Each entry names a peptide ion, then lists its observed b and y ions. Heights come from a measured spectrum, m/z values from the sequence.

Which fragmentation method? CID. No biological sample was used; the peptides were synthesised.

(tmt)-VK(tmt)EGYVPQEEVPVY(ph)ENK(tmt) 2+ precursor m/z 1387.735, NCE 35
490.319 3 y2
619.361 4 y3
686.497 5 b2
815.539 13 b3
862.391 5 y4
872.561 4 b4
907.509 1 b12(2+)
961.459 5 y5
1035.624 29 b5
1058.512 58 y6
1078.558 2 b14(2+)
1134.692 100 b6
1157.581 17 y7
1223.619 6 y16(2+)
1231.745 3 b7
1286.623 1 y8
1359.804 6 b8
1488.846 8 b9
1543.724 12 y10
1617.889 17 b10
1640.777 51 y11
1716.957 40 b11
1739.845 6 y12
1913.078 6 b13
1959.930 7 y14

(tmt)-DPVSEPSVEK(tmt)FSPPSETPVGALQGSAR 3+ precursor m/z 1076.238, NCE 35
345.197 19 b1
390.210 1 y4
442.250 1 b2
518.268 2 y5
541.318 5 b3
628.350 4 b4
631.352 3 y6
685.357 1 y14(2+)
702.389 2 y7
733.884 13 y15(2+)
757.393 22 b5
759.411 7 y8
763.927 24 b10(2+)
837.461 18 b11(2+)
858.479 1 y9
880.977 36 b12(2+)
929.504 1 b13(2+)
941.478 2 b7
955.532 21 y10
1021.546 3 b15(2+)
1029.563 9 y18(2+)
1040.546 5 b8
1056.580 13 y11
1086.067 13 b16(2+)
1094.084 5 y19(2+)
1136.591 5 b17(2+)
1143.618 1 y20(2+)
1169.589 9 b9
1185.622 4 y12
1187.134 4 y21(2+)
1234.652 3 b19(2+)
1235.661 61 y22(2+)
1263.162 2 b20(2+)
1272.654 4 y13
1298.681 7 b21(2+)
1300.182 4 y23(2+)
1343.698 13 y24(2+)
1355.223 3 b22(2+)
1369.707 14 y14
1393.232 2 y25(2+)
1419.252 3 b23(2+)
1441.759 100 y26(2+)
1447.763 1 b24(2+)
1466.760 56 y15
1491.279 4 b25(2+)
1526.847 8 b10
1553.792 18 y16
1673.915 2 b11
1700.860 8 y17
1760.947 7 b12

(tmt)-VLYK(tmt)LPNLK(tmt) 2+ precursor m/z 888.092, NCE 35
329.239 12 b1
376.276 14 y1
442.323 14 b2
481.826 2 b4(2+)
489.360 10 y2
538.368 4 b5(2+)
585.902 4 y6(2+)
586.894 4 b6(2+)
603.403 4 y3
605.386 11 b3
643.915 8 b7(2+)
667.434 13 y7(2+)
700.456 100 y4
723.976 37 y8(2+)
813.540 33 y5
962.644 49 b4
1075.728 62 b5
1170.797 18 y6
1172.781 1 b6
1286.824 8 b7
1333.861 17 y7
1399.908 10 b8
1446.945 21 y8

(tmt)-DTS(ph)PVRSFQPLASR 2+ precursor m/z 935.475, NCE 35
333.188 2 y3
345.197 45 b1
446.245 8 b2
453.246 1 y8(2+)
526.752 10 b7(2+)
531.296 2 y9(2+)
543.325 34 y5
580.830 2 y10(2+)
600.287 1 b8(2+)
613.243 3 b3
629.357 15 y11(2+)
664.316 13 b9(2+)
671.383 17 y6
710.296 2 b4
712.856 4 y12(2+)
763.380 60 y13(2+)
769.384 4 b11(2+)
804.903 9 b12(2+)
809.364 20 b5
818.452 18 y7
848.419 25 b13(2+)
905.484 100 y8
965.465 16 b6
1052.498 4 b7
1061.585 10 y9
1160.653 1 y10
1199.566 7 b8
1257.706 72 y11
1327.625 21 b9
1424.677 8 b10
1525.752 43 y13
1537.761 1 b11
1608.798 1 b12
1695.830 3 b13

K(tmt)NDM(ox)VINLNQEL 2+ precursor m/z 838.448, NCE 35
389.203 3 y3
472.308 3 b2
503.246 10 y4
587.335 20 b3
616.330 9 y5
644.350 4 b9(2+)
708.379 30 b10(2+)
730.373 17 y6
734.370 5 b4
772.901 100 b11(2+)
942.525 2 y8
946.523 38 b6
1060.566 13 b7
1089.561 2 y9
1173.650 25 b8
1204.588 2 y10
1287.693 8 b9

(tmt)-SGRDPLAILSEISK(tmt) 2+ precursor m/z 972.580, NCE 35
317.202 2 b1
374.224 2 b2
376.276 27 y1
463.308 26 y2
463.766 7 b7(2+)
520.309 1 b8(2+)
530.325 12 b3
545.339 2 y8(2+)
576.392 24 y3
601.882 3 y9(2+)
620.367 1 b10(2+)
645.352 80 b4
650.408 3 y10(2+)
684.888 7 b11(2+)
705.434 13 y4
707.921 2 y11(2+)
741.430 6 b12(2+)
742.405 3 b5
784.946 10 b13(2+)
785.972 7 y12(2+)
792.466 24 y5
814.483 8 y13(2+)
855.489 6 b6
905.551 29 y6
926.526 15 b7
1018.635 12 y7
1039.610 14 b8
1089.672 10 y8
1152.694 13 b9
1202.756 2 y9
1239.726 5 b10
1299.808 100 y10
1368.768 16 b11
1414.835 8 y11
1481.853 7 b12
1568.885 8 b13
1570.937 7 y12
1627.958 1 y13

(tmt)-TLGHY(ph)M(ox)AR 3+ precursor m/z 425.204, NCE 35
175.119 10 y1
246.156 6 y2
319.695 50 b4(2+)
331.218 6 b1
387.144 41 y5(2+)
393.191 17 y3
415.654 21 y6(2+)
441.210 32 b5(2+)
444.302 16 b2
472.196 4 y7(2+)
501.323 100 b3
514.727 15 b6(2+)
550.246 25 b7(2+)
636.221 52 y4
638.382 11 b4
830.302 1 y6

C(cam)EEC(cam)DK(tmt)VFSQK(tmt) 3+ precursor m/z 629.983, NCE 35
290.081 6 b2
369.721 3 y4(2+)
376.276 34 y1
419.123 8 b3
504.334 30 y2
526.223 33 b6(2+)
575.757 100 b7(2+)
579.154 8 b4
591.366 67 y3
597.884 59 y6(2+)
649.291 33 b8(2+)
655.398 11 y7(2+)
692.807 22 b9(2+)
694.181 9 b5
735.413 17 y8(2+)
738.435 93 y4
756.837 9 b10(2+)
799.934 23 y9(2+)
837.503 13 y5
864.456 8 y10(2+)
1051.439 2 b6
1150.507 2 b7

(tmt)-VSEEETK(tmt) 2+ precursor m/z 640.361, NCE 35
329.239 41 b1
376.276 23 y1
416.271 14 b2
432.729 5 y5(2+)
476.245 2 y6(2+)
477.323 59 y2
545.313 48 b3
606.366 43 y3
674.356 43 b4
735.409 41 y4
803.398 45 b5
864.451 20 y5
904.446 18 b6
951.483 100 y6

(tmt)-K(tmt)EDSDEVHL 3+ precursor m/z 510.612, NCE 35
269.161 11 y2
358.739 3 b2(2+)
368.229 9 y3
416.252 20 b3(2+)
459.768 1 b4(2+)
497.272 3 y4
517.282 18 b5(2+)
581.803 98 b6(2+)
631.337 100 b7(2+)
699.331 7 y6

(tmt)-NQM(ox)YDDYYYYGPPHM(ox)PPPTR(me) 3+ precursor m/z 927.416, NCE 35
344.213 1 b1
387.235 1 y3
433.221 2 y7(2+)
472.272 3 b2
484.288 4 y4
530.274 22 y9(2+)
558.785 11 y10(2+)
581.341 60 y5
619.307 2 b3
640.316 5 y11(2+)
721.848 6 y12(2+)
728.376 8 y6
782.370 1 b4
803.380 4 y13(2+)
865.435 4 y7
884.911 100 y14(2+)
897.397 10 b5
942.425 5 y15(2+)
962.488 6 y8
1012.424 27 b6
1026.935 29 b14(2+)
1059.540 15 y9
1100.453 57 b15(2+)
1116.562 14 y10
1175.488 13 b7
1279.625 7 y11
1296.556 3 b19(2+)
1338.551 12 b8
1442.688 2 y12
1501.614 7 b9
1664.678 6 b10
1721.699 10 b11

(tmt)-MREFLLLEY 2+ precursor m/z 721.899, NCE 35
311.124 1 y2
361.211 1 b1
397.215 1 b4(2+)
424.208 1 y3
453.757 4 b5(2+)
510.299 23 b6(2+)
517.312 2 b2
537.292 1 y4
541.798 4 y8(2+)
566.841 37 b7(2+)
631.362 100 b8(2+)
646.354 2 b3
793.423 1 b4
906.507 5 b5
1019.591 14 b6
1132.675 11 b7
1261.718 2 b8